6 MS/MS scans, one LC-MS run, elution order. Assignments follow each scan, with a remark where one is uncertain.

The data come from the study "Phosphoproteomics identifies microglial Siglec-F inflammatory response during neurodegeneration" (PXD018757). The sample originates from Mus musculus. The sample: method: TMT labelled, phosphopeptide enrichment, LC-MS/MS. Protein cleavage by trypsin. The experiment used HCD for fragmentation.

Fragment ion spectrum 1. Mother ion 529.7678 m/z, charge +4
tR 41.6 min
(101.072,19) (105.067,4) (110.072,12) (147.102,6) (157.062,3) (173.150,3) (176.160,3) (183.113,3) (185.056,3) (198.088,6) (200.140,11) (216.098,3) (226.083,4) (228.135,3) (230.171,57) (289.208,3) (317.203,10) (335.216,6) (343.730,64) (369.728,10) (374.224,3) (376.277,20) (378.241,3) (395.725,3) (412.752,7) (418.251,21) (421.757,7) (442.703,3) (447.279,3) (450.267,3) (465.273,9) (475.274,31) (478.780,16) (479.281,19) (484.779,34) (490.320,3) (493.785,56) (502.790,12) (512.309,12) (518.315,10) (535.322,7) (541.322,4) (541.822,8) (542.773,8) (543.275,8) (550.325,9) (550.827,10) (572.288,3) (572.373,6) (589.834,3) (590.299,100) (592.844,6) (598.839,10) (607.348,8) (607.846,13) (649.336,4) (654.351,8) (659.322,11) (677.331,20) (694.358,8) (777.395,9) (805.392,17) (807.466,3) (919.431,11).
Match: (+229.16)-STGDSQNLGSSS(+79.97)PGRK(+229.16)
Confidence: fairly high
Assignments:
- immonium Q, 101.072
- internal SQ-18, 198.088
- internal NL-28, 200.140
- internal SQ, 216.098
- internal NL, 228.135
- intact tag, 230.171
- a1, 289.208
- b1, 317.203
- y4-17^2, 335.216
- y4^2, 343.730
- y1, 376.277
- y5-98^2, 378.241
- b2, 418.251
- y6-98^2, 421.757
- a3, 447.279
- y7-98^2, 465.273
- b3, 475.274
- y8-98^2, 493.785
- y8^2, 542.773
- y8^2 isotope, 543.275
- y9-98^2, 550.325
- y9-98^2 isotope, 550.827
- b4-18, 572.288
- y3-17, 572.373
- b4, 590.299
- y10-98^2, 607.348
- a5, 649.336
- b5-18, 659.322
- b5, 677.331
- a6, 777.395
- b6, 805.392
- b7, 919.431

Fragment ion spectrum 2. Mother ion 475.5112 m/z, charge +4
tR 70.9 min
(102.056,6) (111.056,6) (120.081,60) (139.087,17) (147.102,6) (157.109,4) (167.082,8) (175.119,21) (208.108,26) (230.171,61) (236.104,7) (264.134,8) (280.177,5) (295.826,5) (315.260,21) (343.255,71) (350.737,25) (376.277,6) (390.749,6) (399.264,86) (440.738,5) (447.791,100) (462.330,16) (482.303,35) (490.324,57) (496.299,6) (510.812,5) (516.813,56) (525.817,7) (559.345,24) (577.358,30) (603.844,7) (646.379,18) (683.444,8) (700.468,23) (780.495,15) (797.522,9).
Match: (+229.16)-LFSSSSS(+79.97)PPPAK(+229.16)R
Confidence: fairly high
Assignments:
- immonium F, 120.081
- y1-18, 157.109
- y1, 175.119
- intact tag, 230.171
- a1, 315.260
- b1, 343.255
- y4^2, 350.737
- y5-17^2, 390.749
- y5^2, 399.264
- y6^2, 447.791
- a2, 462.330
- y7-98^2, 482.303
- b2, 490.324
- y8-98^2, 525.817
- b3-18, 559.345
- b3, 577.358
- b4-18, 646.379
- y4-17, 683.444
- y4, 700.468
- y5-17, 780.495
- y5, 797.522

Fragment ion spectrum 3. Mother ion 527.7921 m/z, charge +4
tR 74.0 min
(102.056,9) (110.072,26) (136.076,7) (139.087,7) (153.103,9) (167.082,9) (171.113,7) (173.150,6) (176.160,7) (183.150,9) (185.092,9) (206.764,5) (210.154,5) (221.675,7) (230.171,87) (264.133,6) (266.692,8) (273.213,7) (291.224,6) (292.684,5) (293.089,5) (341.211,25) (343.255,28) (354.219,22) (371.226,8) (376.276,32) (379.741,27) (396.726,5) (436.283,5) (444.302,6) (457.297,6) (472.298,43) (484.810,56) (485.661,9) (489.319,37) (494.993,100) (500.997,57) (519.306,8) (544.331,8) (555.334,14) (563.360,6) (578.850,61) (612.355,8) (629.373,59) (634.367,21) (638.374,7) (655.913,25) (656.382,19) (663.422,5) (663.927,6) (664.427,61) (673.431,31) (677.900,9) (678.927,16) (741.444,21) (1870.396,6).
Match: (+229.16)-LET(+79.97)TPTTSPLPERK(+229.16)
Confidence: low
Also possible: (+229.16)-LETT(+79.97)PTTSPLPERK(+229.16) [low]
Same sequence; the site is what is uncertain.
Assignments for the first candidate:
- immonium E, 102.056
- intact tag, 230.171
- y2^2, 266.692
- b1, 343.255
- y4-17^2, 371.226
- y1, 376.276
- y4^2, 379.741
- y5^2, 436.283
- a2, 444.302
- b2, 472.298
- y6^2, 484.810
- b3-98, 555.334
- y8^2, 578.850
- y9^2, 629.373
- b4-98, 656.382
- y10^2, 677.900
- y4-17, 741.444

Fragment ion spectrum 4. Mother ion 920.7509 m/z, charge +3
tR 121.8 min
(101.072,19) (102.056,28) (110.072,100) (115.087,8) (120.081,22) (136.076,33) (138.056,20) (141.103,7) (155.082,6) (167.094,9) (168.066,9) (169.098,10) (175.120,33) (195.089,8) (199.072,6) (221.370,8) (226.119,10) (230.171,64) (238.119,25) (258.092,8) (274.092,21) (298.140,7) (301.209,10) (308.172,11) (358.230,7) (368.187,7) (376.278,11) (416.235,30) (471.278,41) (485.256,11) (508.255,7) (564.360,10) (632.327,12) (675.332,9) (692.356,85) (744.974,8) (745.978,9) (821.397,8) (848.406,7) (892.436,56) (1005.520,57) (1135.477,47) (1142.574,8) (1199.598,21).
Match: (+229.16)-ADS(+79.97)FSEGDDLSQGHLAEPC(+57.02)FLR
Confidence: medium
Also possible: (+229.16)-ADSFS(+79.97)EGDDLSQGHLAEPC(+57.02)FLR [very low]
Same sequence; the site is what is uncertain.
Assignments for the first candidate:
- immonium Q, 101.072
- immonium E, 102.056
- immonium H, 110.072
- immonium F, 120.081
- internal GH-28, 167.094
- y1, 175.120
- internal GH, 195.089
- intact tag, 230.171
- internal PC(+57.02), 258.092
- internal AEP, 298.140
- b1, 301.209
- internal GHL, 308.172
- b2, 416.235
- b3-98, 485.256
- b4-98, 632.327
- y5-17, 675.332
- y5, 692.356
- y6, 821.397
- b6-98, 848.406
- y7, 892.436
- y8, 1005.520
- b9-98, 1135.477
- y9, 1142.574
- y10, 1199.598

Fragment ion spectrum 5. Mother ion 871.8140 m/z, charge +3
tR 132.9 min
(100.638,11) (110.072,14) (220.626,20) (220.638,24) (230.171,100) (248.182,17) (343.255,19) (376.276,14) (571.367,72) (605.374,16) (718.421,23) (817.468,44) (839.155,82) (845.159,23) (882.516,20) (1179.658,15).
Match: (+229.16)-LIDLES(+79.97)PTPESQK(+229.16)NFK(+229.16)
Confidence: fairly high
Assignments:
- intact tag, 230.171
- b1, 343.255
- y1, 376.276
- b3, 571.367
- y6^2, 605.374
- y8^2, 718.421
- y10^2, 817.468
- p-98^3, 839.155
- b6-98, 882.516

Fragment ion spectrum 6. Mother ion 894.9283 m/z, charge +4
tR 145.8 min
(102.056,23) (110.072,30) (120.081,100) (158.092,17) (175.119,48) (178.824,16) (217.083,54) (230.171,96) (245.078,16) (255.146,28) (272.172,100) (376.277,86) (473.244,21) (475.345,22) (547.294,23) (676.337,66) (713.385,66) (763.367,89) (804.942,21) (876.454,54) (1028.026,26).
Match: (+229.16)-STEESLSEDAFTESELS(+79.97)PIREELLSSEPR
Confidence: low
Also possible: (+229.16)-STEESLS(+79.97)EDAFTESELSPIREELLSSEPR [very low]; (+229.16)-STEESLSEDAFTES(+79.97)ELSPIREELLSSEPR [very low]; (+229.16)-STEESLSEDAFT(+79.97)ESELSPIREELLSSEPR [very low]
Same sequence; the site is what is uncertain.
Assignments for the first candidate:
- immonium E, 102.056
- immonium F, 120.081
- y1-17, 158.092
- y1, 175.119
- internal ES, 217.083
- intact tag, 230.171
- internal ED, 245.078
- y2-17, 255.146
- y2, 272.172
- b3, 547.294
- b4, 676.337
- y12^2, 713.385
- b5, 763.367
- b6, 876.454